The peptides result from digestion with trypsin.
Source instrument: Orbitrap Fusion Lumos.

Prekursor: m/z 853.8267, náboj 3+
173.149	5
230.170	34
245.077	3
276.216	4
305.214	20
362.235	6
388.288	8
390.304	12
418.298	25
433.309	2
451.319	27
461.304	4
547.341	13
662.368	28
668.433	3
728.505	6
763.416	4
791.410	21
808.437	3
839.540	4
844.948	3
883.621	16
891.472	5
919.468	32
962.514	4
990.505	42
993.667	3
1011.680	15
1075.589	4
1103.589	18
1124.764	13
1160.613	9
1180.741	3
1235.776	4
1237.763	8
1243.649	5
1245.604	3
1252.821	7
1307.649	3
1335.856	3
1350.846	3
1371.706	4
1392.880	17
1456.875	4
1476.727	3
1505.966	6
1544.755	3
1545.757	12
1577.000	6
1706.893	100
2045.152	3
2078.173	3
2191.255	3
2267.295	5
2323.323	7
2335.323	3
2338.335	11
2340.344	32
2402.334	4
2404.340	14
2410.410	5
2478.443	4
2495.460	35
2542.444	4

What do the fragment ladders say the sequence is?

The neutral mass of the precursor (m/z 853.8267, 3+) is 2558.458 Da.

Starting from water plus a proton (19.018), the y series reads from the C-terminus:
y1 451.319: +432.301 = K(+304.21)
y2 883.621: +432.302 = K(+304.21)
y3 1011.680: +128.059 = Q
y4 1124.764: +113.084 = L/I
y5 1252.821: +128.057 = Q
y7 1456.875: +204.054 = possibly C + T, or G + M(+15.99) (order not shown)
From: last y ion; to: whole peptide (MH+); difference: 1102.59 = an unresolved gap

b series, read from the N-terminus, starting from a proton (1.007):
b1 418.298: +417.291 = L/I with the terminal +304.21
b2 547.341: +129.043 = E
b3 662.368: +115.027 = D
b4 791.410: +129.042 = E
b5 919.468: +128.058 = Q
b6 990.505: +71.037 = A
b7 1103.589: +113.084 = L/I
b8 1160.613: +57.024 = G
b9 1307.649: +147.036 = M(+15.99)

The matching peptide is [TMTpro]-IEDEQALGM[Oxidation]QLQK[TMTpro]K[TMTpro]; 2558.456 Da is its calculated mass. The steps do not tell L from I, so the letters chosen there are not shown by the ladders.

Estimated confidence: 0.99
Fragment annotation: {"int. ED": 245.077, "whole tag": 305.214, "a1": 390.304, "b1": 418.298, "y1-H2O": 433.309, "y1": 451.319, "b2": 547.341, "b3": 662.368, "a4": 763.416, "b4": 791.410, "y2": 883.621, "a5": 891.472, "b5": 919.468, "a6": 962.514, "b6": 990.505, "y3-H2O": 993.667, "y3": 1011.680, "a7": 1075.589, "b7": 1103.589, "y4": 1124.764, "b8": 1160.613, "b9-CH4SO": 1243.649, "y5": 1252.821, "b9": 1307.649, "y6-CH4SO": 1335.856, "b10-CH4SO": 1371.706, "y7-CH4SO": 1392.880, "y7": 1456.875, "y8-CH4SO": 1505.966, "y9-CH4SO": 1577.000, "b13-CH4SO": 2045.152, "y13-CH4SO": 2078.173}